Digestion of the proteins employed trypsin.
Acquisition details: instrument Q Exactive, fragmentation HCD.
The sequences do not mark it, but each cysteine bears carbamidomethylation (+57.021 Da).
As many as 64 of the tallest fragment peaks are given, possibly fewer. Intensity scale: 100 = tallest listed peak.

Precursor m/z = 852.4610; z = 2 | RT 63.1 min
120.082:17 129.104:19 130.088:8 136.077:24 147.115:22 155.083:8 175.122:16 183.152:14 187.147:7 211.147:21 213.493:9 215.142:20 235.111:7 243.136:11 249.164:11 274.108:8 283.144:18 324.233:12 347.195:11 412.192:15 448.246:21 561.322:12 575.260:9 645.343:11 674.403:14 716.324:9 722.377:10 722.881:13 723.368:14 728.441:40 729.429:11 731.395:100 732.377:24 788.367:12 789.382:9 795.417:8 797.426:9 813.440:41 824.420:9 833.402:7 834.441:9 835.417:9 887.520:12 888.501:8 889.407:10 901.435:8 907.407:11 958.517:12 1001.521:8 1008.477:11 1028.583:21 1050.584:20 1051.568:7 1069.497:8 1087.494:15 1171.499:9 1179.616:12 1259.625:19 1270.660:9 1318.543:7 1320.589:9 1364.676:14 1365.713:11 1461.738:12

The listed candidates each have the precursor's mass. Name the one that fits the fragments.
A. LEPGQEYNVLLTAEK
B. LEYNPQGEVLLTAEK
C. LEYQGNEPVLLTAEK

Answer: A
Match counts for b and y ions: 11 for A, 8 for B and 8 for C.

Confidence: 0.99
Annotated peaks: y1-H2O at 129.104, y1-NH3 at 130.088, imm Y at 136.077, y1 at 147.115, a2 at 215.142, b2 at 243.136, y3 at 347.195, y4 at 448.246, y5 at 561.322, y11-H2O^2+ at 645.343, y6 at 674.403, y13-H2O^2+ at 722.377, y13-NH3^2+ at 722.881, y13^2+ at 731.395, y8 at 887.520, y9 at 1050.584, y10 at 1179.616, y13 at 1461.738